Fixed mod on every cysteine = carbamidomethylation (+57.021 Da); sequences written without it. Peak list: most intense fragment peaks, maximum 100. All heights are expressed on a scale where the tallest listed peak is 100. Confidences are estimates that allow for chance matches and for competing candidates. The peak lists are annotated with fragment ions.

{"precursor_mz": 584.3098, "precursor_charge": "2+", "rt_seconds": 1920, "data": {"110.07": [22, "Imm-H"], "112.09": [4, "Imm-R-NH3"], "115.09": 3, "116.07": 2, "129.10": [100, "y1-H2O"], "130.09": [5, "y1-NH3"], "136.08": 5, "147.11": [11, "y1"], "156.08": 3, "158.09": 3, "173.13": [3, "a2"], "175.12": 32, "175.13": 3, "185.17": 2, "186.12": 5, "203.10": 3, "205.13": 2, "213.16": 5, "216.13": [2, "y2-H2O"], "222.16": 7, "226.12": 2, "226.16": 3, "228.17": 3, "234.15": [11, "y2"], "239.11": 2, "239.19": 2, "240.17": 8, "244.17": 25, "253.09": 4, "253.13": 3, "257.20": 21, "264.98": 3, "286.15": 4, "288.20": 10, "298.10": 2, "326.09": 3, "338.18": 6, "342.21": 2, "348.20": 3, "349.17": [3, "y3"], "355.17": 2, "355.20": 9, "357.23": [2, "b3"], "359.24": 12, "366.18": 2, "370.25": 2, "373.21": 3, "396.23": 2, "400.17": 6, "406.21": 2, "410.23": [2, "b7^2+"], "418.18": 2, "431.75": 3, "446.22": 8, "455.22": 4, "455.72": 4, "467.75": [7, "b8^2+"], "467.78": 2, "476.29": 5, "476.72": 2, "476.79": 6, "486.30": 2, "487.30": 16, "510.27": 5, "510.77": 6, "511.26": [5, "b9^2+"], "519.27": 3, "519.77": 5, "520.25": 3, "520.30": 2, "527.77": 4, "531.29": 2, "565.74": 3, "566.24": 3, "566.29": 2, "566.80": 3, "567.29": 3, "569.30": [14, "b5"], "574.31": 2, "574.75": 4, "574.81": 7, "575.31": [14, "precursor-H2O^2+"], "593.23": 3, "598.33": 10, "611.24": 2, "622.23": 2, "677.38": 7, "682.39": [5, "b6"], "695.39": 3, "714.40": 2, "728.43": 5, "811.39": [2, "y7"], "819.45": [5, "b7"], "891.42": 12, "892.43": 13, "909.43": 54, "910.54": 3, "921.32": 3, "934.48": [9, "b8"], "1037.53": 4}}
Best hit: TVRPDIHDSK
Conf.: very high
Not ruled out: none close
Formula: C49H82N16O17 | Theoretical neutral mass: 1166.6044 Da | Share of listed intensity explained: 33% | Bonds covered: 6 of 9 | Observed mass: 1166.605 Da | Order taken from the database: T1-R3, P4-D5

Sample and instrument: Proteins were digested with trypsin. Run on Orbitrap Exploris 480, fragmented with HCD.